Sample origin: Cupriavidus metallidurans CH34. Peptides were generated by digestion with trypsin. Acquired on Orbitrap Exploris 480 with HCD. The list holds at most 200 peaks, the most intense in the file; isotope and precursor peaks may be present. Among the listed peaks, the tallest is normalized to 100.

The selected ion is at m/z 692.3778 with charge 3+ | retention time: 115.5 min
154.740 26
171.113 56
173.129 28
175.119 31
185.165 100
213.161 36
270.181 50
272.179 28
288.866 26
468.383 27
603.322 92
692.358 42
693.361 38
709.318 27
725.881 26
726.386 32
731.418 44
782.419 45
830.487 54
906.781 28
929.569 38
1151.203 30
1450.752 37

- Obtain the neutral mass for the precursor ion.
  The calculation (m/z − 1.00728) × 3 returns 2074.112 Da.

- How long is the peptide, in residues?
  Residue count: 19.

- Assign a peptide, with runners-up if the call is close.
  IVGLEIGADDYVVKPFSPR
Confidence in the match: confident, 99%
Alternatives: none

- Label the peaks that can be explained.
  171.113: internal GL, 175.119: y1, 185.165: a2, 213.161: b2, 270.181: b3, 603.322: y5, 725.881: y13++, 726.386: y13++ M+1, 731.418: y6, 782.419: y14++, 830.487: y7, 929.569: y8, 1450.752: y13

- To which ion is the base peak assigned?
  m/z 185.165: a2, the first 2 residues (IV), charge 1+, minus CO.

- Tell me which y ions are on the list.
  y1, y5, y6, y7, y8, y13 and y14.